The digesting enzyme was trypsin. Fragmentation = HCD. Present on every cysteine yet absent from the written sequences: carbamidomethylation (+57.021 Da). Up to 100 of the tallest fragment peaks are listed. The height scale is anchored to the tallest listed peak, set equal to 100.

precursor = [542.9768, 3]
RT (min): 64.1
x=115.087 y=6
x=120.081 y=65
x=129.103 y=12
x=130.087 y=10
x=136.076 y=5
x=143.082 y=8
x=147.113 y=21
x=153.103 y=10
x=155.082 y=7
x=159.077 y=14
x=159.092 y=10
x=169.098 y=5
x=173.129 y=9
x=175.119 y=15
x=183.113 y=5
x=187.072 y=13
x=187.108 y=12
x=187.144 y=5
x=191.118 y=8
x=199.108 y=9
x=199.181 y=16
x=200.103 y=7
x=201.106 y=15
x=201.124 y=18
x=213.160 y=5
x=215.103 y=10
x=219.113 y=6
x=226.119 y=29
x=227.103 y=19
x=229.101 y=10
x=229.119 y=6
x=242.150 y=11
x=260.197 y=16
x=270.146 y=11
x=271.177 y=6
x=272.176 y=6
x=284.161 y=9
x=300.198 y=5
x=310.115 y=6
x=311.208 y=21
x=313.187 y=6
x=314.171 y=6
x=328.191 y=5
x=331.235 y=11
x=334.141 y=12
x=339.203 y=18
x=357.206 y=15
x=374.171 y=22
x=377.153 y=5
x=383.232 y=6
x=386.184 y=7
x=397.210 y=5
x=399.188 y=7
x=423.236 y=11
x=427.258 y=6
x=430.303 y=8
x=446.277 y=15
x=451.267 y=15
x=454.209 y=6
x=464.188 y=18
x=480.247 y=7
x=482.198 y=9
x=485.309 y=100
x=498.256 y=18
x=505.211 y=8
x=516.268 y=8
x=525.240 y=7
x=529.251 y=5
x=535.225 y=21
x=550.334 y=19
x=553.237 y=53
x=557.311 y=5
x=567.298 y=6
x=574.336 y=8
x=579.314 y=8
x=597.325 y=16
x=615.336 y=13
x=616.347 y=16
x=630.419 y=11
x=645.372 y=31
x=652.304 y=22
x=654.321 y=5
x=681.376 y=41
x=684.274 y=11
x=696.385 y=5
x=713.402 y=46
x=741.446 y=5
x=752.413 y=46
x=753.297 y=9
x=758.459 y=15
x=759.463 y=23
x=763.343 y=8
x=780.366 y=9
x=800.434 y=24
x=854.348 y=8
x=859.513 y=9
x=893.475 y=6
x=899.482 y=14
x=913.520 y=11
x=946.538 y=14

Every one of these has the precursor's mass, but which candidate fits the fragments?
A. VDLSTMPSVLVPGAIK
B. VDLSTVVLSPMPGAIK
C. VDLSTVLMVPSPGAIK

B, which is VDLSTVVLSPMPGAIK.

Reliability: 99%
Explained peaks:
485.309 → y5
713.402 → y7
226.119 → internal-PGA
800.434 → y8
147.113 → y1
498.256 → b5-18
339.203 → internal-PGAI
260.197 → y2
616.347 → y6
597.325 → b6-18
357.206 → y7^2+
615.336 → b6
129.103 → y1-18
187.108 → a2
331.235 → y3
913.520 → y9
242.150 → internal-GAI
130.087 → y1-17
215.103 → b2
516.268 → b5
454.209 → internal-PMPGA
567.298 → internal-PMPGAI
397.210 → b4-18
328.191 → b3